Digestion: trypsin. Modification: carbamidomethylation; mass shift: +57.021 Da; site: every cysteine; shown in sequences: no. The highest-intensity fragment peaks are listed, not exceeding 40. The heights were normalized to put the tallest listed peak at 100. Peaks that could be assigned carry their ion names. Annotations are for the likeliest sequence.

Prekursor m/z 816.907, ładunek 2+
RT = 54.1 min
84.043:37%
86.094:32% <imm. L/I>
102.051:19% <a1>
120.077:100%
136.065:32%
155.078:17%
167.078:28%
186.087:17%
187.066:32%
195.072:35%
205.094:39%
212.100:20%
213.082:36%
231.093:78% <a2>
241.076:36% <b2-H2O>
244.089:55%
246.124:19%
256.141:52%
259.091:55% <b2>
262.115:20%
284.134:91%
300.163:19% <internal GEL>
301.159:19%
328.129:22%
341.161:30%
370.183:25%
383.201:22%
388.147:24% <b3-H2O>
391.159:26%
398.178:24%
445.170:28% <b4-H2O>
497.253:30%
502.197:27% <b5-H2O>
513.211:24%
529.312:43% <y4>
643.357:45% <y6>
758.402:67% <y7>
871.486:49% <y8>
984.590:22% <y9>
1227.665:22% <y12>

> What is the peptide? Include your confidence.
#1 EEFGGELIDGGPWVK | 99%

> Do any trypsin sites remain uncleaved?
No.